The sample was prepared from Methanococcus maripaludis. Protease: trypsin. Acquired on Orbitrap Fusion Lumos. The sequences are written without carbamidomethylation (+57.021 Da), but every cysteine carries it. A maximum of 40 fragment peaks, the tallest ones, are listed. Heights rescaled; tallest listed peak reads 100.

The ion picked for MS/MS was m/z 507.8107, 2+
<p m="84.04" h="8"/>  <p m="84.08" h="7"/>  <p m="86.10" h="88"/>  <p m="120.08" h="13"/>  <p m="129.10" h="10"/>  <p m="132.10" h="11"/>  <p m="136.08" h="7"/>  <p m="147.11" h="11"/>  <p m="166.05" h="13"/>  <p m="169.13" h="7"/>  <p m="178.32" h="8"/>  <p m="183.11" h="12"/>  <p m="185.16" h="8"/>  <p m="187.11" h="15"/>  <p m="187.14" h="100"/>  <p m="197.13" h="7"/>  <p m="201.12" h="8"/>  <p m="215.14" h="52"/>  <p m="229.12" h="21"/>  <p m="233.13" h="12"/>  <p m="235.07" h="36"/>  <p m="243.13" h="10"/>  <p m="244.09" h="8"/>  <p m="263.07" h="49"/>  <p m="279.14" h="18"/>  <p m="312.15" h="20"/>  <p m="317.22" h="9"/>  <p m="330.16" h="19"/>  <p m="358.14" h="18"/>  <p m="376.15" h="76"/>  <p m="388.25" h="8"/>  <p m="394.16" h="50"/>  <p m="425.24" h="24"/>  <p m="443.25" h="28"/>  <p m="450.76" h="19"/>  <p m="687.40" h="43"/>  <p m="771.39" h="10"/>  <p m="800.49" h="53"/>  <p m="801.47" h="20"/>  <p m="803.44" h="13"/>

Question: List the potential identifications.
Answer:
1. TLIGELAGIK | 99%

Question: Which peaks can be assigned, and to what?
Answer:
mz,ion
84.04,Imm-E-H2O
84.08,Imm-K-NH3
86.10,Imm-L/I
129.10,y1-H2O
147.11,y1
187.14,a2
197.13,b2-H2O
215.14,b2
317.22,y3
388.25,y4
687.40,y7
800.49,y8

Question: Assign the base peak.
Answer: The ion a2 gives the peak at m/z 187.14; it corresponds to the first 2 residues (TL), charge 1+, minus CO.